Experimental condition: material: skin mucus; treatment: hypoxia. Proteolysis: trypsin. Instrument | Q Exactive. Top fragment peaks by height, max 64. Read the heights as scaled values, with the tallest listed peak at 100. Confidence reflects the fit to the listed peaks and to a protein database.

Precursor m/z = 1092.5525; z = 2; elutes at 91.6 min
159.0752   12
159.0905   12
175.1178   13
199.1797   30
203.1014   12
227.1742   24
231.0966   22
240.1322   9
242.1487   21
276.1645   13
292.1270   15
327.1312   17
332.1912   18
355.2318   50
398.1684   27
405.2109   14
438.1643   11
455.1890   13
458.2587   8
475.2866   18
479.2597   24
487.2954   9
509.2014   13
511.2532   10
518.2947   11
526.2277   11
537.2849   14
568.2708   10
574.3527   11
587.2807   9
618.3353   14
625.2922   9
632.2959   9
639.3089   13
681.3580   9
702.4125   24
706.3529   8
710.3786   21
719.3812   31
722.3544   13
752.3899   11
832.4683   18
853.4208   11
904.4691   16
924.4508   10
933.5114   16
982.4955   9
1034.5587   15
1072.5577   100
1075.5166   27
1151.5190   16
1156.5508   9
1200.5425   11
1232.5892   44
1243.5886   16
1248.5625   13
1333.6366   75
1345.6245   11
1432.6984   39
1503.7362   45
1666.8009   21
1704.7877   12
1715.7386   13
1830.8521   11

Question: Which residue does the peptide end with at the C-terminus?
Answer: K = lysine.

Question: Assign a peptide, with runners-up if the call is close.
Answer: ILQYYAVTC[Carbamidomethyl]PASDQVQTVK
Est. probability: 0.99

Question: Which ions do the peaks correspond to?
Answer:
ion	m/z
AS internal	159.08
a2	199.18
b2	227.17
LQ internal	242.15
QY internal	292.13
YY internal	327.13
b3	355.23
YYA internal	398.17
LQY internal	405.21
QYY internal	455.19
y4-17	458.26
y4	475.29
b4	518.29
QYYA internal	526.23
LQYY internal	568.27
y5	574.35
b5	681.36
y6	702.41
b6	752.39
y8	904.47
y10	1072.56
y11	1232.59
y12	1333.64
y13	1432.70
y14	1503.74
y15	1666.80

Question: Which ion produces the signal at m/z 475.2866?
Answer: The peak at m/z 475.2866 is the ion y4, which here means the last 4 residues (QTVK), charge 1+.

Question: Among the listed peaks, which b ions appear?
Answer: b2, b3, b4, b5 and b6.

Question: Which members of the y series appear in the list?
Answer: y4, y5, y6, y8, y10, y11, y12, y13, y14 and y15.

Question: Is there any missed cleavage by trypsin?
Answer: No.